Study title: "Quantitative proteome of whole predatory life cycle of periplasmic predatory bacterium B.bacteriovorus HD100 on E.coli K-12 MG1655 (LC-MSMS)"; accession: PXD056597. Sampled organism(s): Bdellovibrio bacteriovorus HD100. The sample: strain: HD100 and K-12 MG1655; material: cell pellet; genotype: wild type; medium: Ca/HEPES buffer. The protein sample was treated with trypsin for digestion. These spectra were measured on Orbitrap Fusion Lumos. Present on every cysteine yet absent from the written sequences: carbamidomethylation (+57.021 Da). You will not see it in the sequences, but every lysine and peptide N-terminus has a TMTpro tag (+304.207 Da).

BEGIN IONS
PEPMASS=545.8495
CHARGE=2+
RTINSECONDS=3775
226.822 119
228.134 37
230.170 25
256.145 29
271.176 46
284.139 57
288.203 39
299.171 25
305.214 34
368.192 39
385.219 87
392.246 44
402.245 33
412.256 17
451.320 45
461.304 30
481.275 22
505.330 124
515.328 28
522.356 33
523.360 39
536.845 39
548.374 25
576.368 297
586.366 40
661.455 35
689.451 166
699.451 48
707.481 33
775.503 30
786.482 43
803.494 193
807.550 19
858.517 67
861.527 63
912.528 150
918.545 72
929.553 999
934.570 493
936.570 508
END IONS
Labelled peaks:
y2 +LR	288.203
y3 +N	402.245
y4 +L	515.328
y5 +A	586.366
y6 +L	699.451
b1 +S	392.246
b2 +L	505.330
b3 +A	576.368
b4 +L	689.451
b5 +N	803.494
y2-NH3	271.176
y3-NH3	385.219
a3	548.374
a4	661.455
a5	775.503
parent-H2O++	536.845
int ALN	299.171
int LALN	412.256
intact tag	305.214
Top candidate: SLALNLR
Posterior probability: 0.99
Modified residues: only the fixed ones; Chemical formula: C42[13C]7H88N12[15N]2O13; Theoretical neutral mass: 1089.6831 Da; Precursor error: +1.2 ppm; Intensity explained: 32%; Bonds covered: 5 of 6; Neutral mass: 1089.684 Da